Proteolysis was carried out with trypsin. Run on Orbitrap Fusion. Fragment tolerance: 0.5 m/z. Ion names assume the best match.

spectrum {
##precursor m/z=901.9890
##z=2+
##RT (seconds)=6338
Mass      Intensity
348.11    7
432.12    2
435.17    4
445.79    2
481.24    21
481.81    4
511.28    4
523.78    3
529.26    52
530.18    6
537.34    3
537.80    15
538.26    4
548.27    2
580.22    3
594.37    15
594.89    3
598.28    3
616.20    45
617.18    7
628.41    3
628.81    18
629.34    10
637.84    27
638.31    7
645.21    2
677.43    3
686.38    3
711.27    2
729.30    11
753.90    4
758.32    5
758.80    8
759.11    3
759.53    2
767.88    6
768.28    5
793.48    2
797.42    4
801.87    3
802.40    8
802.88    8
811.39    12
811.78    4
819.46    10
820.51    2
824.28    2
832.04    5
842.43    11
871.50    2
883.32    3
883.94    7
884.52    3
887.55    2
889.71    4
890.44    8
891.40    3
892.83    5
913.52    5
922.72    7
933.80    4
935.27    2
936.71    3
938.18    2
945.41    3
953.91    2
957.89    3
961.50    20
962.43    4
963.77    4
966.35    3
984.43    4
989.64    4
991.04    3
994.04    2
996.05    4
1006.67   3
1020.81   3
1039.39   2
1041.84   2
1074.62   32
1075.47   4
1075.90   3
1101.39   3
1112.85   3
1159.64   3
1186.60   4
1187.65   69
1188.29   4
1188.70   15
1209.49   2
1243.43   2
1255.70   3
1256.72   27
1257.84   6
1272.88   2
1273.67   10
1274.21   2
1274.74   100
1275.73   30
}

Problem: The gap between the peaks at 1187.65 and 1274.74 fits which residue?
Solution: Between the peaks lies a gap of 87.09, matching serine (S), for which the residue mass is 87.03.

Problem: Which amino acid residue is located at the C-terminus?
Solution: It is tyrosine (Y).

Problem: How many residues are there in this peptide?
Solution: Peptide length = 13 residues.

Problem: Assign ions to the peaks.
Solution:
432.12  y3+
481.24  b6++
529.26  y4+
530.18  y4+ isotope
537.80  b7++
594.37  b8++
598.28  y5-H2O+
616.20  y5+
617.18  y5+ isotope
628.81  b9-H2O++
637.84  b9++
711.27  y6-H2O+
729.30  y6+
811.39  b12++
819.46  b4+
820.51  b4+ isotope
842.43  y7+
890.44  b5+
891.40  b5+ isotope
913.52  y8+
961.50  b6+
962.43  b6+ isotope
984.43  y9+
1074.62  b7+
1075.47  b7+ isotope
1187.65  b8+
1256.72  b9-H2O+
1257.84  b9-H2O+ isotope
1274.74  b9+
1275.73  b9+ isotope

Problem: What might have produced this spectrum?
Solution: (+304.21)-HYTIAALLSPYSY [99%]